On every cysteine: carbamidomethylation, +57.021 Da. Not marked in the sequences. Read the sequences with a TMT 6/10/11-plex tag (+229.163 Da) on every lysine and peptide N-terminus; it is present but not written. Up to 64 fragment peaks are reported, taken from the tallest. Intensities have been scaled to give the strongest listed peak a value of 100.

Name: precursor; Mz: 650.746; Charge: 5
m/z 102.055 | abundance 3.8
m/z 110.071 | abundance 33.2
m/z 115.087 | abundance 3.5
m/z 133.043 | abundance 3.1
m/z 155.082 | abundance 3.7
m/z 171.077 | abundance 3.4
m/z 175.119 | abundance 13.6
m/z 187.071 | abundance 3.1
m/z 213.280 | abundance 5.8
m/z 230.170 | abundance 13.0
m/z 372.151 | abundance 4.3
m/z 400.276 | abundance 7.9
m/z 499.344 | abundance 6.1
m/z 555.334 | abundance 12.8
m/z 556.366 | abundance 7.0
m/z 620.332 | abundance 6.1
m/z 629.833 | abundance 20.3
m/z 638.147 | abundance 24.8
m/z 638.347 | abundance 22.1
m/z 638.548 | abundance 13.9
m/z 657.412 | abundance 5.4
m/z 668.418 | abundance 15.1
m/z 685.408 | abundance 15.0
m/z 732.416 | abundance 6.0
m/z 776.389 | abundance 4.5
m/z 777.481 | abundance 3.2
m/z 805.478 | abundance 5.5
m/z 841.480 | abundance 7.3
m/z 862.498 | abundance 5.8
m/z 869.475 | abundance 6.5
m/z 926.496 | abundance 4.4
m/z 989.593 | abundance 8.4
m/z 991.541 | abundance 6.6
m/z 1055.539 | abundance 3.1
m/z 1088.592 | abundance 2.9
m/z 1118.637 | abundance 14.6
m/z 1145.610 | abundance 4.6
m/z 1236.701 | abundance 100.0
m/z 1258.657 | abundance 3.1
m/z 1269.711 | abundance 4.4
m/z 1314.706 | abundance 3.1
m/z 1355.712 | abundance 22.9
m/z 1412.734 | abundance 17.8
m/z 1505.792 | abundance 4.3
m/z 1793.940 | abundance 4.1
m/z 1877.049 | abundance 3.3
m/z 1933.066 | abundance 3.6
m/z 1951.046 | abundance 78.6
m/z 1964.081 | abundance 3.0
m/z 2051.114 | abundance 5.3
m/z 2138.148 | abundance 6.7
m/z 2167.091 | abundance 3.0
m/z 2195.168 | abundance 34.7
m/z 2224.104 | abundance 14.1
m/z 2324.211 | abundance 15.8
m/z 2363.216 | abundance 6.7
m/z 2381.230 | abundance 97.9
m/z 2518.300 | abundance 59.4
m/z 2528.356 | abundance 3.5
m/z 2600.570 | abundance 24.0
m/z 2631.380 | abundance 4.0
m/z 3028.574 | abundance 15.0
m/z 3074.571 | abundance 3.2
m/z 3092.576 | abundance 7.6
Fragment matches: 175.119 y(1), 989.593 y(7), 1118.637 y(8), 1877.049 y(14), 1964.081 y(15), 2051.114 y(16), 2138.148 y(17), 2195.168 y(18), 2324.211 y(19), 2381.230 y(20), 2518.300 y(21), 2631.380 y(22), 732.416 b(4), 869.475 b(5), 926.496 b(6), 1055.539 b(7), 620.332 b(14)+++, 2363.216 y(20)-H2O, 555.334 b(3)-CH4SO, 668.418 b(4)-CH4SO, 805.478 b(5)-CH4SO, 862.498 b(6)-CH4SO, 991.541 b(7)-CH4SO, 841.480 a(5), 657.412 int. AKVE, 102.055 E immonium, 110.071 H immonium, 230.170 cleaved tag
Potential peptides:
- LM(ox)ELHGEGSSSGKATGDETGAKVER (prob. 99%)
Formula: C127[13C]12H232N35[15N]3O48S | Explained intensity: 46% | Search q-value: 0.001 | Source protein: Small ribosomal subunit protein eS1 (RPS3A, P61247) | Residues: 228-252 | Protein's organism: Homo sapiens | Neutral mass: 3248.694 Da | Residues whose order the peaks leave open: L1-E3, G12-A14, T15-D17, T19-E24

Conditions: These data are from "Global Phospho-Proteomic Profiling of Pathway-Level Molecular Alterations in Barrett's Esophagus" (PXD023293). The sample is from Homo sapiens. Sample conditions: material: esophageal biopsy; multiplexed: Barrett's esophagus, paired adjacent normal and non-Barrett's control biopsies. Peptides were produced with trypsin as the protease. The instrument used was Q Exactive HF-X. Where isotope peaks gave a fragment's charge, it was converted to its singly charged m/z.